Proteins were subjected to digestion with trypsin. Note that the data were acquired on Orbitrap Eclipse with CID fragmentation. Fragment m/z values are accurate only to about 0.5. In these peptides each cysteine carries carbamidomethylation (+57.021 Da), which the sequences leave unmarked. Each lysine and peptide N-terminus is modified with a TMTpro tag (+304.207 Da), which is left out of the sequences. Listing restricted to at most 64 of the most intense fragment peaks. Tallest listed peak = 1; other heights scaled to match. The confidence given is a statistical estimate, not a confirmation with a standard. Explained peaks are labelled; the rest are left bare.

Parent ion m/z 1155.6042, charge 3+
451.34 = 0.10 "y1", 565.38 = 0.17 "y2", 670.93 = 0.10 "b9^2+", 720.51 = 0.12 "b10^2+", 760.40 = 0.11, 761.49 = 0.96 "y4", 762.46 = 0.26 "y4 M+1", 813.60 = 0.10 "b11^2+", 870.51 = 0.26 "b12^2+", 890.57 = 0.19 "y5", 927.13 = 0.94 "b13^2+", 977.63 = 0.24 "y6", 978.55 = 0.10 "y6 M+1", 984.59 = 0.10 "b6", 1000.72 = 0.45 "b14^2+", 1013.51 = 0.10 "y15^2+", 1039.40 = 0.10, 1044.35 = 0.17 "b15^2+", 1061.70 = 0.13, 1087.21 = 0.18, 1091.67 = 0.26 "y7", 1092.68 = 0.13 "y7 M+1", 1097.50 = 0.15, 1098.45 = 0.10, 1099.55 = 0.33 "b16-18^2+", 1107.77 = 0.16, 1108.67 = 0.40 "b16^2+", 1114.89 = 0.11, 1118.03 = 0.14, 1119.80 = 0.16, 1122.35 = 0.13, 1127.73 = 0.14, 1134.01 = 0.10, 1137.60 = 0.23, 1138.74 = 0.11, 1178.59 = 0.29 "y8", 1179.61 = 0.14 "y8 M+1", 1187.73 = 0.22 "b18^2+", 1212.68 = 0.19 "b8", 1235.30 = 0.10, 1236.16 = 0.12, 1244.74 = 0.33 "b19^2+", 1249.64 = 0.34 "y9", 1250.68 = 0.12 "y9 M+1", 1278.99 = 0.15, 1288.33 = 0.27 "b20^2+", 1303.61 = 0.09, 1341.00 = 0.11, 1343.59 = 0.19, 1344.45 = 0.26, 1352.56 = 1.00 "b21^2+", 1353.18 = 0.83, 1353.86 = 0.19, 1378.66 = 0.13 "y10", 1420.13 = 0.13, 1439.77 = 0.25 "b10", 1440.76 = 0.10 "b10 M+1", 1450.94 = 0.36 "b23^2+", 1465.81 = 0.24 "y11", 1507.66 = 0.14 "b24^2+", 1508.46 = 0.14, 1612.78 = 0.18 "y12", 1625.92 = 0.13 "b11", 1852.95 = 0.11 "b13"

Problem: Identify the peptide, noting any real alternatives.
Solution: VHNESILDQVWNIFSEASNSEPVNK
Probability: 0.99

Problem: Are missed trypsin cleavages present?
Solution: None.

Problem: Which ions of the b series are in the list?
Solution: b6, b8, b9, b10, b11, b12, b13, b14, b15, b16, b18, b19, b20, b21, b23 and b24.